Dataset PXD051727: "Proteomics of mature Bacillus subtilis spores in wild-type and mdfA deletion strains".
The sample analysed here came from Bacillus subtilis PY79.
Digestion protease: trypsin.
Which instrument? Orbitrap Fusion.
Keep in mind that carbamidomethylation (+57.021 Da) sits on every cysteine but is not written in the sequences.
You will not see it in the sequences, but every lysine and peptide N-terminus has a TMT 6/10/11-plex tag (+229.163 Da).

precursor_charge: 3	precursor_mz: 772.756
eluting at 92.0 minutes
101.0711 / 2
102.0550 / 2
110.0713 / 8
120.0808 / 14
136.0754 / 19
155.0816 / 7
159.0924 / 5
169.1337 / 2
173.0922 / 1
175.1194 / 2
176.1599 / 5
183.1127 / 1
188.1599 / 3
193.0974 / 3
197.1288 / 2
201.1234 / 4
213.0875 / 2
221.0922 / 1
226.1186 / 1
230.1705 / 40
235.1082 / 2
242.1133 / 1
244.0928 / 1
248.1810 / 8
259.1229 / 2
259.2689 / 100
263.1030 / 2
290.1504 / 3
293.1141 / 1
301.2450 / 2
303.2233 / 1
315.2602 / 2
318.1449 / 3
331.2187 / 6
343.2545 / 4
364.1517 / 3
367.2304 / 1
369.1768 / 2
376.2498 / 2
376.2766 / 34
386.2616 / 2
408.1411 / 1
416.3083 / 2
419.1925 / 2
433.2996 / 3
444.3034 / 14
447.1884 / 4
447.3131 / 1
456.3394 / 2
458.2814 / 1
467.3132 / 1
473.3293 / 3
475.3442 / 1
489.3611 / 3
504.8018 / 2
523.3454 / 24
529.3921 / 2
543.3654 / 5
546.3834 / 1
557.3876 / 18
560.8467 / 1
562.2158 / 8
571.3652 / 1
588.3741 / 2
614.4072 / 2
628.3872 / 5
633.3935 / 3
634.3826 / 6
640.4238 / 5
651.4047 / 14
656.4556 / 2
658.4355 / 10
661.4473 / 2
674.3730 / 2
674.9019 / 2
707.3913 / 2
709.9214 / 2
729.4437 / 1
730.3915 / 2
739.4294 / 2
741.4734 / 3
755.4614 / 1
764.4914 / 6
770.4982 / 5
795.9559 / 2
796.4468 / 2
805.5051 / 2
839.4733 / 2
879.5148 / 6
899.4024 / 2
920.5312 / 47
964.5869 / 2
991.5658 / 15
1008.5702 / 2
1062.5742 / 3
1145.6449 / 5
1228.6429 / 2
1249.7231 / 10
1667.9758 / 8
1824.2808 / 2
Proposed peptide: TIITFDAPGYEDLQFK
Confidence: almost certain
Competing matches: none close
Modified residues: only the fixed ones | Molecular formula: C103[13C]8H168N20[15N]2O31 | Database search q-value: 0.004 | Protein match: Dihydrolipoyllysine-residue acetyltransferase component of pyruvate dehydrogenase complex (pdhC, P21883) | Residues: 72-87 | Organism: Bacillus subtilis | Precursor neutral mass: 2315.246 Da | Specificity: one end was not made by the enzyme | Order taken from the database: Y10-E11
Peak assignments: 376.28 (y1+), 523.35 (y2+), 651.40 (y3+), 764.49 (y4+), 879.51 (y5+), 1228.64 (y8+), 331.22 (b1+), 444.30 (b2+), 557.39 (b3+), 658.44 (b4+), 805.51 (b5+), 920.53 (b6+), 991.57 (b7+), 1145.64 (b9+), 633.39 (y3-H2O+), 634.38 (y3-NH3+), 640.42 (b4-H2O+), 303.22 (a1+), 416.31 (a2+), 529.39 (a3+), 155.08 (internal PG), 193.10 (internal GY-CO), 221.09 (internal GY), 226.12 (internal APG), 235.11 (internal FD-CO), 263.10 (internal FD), 293.11 (internal YE), 318.14 (internal PGY), 364.15 (internal TFD), 408.14 (internal YED), 447.19 (internal PGYE), 562.22 (internal PGYED), 101.07 (imm Q), 102.06 (imm E), 120.08 (imm F), 136.08 (imm Y), 230.17 (cleaved tag)